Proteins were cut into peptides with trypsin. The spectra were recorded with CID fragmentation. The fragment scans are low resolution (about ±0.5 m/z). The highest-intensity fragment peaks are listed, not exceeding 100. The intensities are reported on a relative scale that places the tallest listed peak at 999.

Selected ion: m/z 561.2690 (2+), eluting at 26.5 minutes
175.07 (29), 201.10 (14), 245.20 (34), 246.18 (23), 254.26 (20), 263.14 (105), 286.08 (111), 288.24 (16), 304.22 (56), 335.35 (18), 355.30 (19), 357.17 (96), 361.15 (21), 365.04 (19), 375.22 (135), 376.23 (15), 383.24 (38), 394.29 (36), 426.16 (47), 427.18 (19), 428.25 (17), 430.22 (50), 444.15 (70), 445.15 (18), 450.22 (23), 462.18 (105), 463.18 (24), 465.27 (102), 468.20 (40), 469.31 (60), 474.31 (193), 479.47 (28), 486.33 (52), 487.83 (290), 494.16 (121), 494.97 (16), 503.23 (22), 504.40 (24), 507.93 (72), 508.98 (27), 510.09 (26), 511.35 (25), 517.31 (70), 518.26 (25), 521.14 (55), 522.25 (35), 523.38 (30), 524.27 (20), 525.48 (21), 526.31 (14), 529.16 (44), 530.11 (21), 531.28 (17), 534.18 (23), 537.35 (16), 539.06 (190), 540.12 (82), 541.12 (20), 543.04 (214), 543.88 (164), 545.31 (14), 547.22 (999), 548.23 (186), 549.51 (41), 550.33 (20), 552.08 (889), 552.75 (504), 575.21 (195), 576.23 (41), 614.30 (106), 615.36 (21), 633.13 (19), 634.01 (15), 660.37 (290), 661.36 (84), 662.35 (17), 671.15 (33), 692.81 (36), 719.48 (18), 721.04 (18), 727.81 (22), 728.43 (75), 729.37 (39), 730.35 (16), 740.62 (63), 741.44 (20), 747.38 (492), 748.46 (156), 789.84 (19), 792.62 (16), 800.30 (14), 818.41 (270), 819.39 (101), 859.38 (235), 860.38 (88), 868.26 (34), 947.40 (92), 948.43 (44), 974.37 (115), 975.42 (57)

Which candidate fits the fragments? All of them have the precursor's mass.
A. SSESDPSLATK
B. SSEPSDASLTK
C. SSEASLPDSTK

Selected: C, SSEASLPDSTK.

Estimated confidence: 0.99
Annotation:
450.22: y4
547.22: y5
660.37: y6
747.38: y7
818.41: y8
947.40: y9
474.31: y9++
175.07: b2
304.22: b3
375.22: b4
462.18: b5
575.21: b6
975.42: b10
529.16: y5-H2O
465.27: y9-H2O++
286.08: b3-H2O
357.17: b4-H2O
444.15: b5-H2O
552.08: prec-H2O++
376.23: b4 isotope
445.15: b5-H2O isotope
463.18: b5 isotope
548.23: y5 isotope
576.23: b6 isotope
661.36: y6 isotope
748.46: y7 isotope
819.39: y8 isotope
948.43: y9 isotope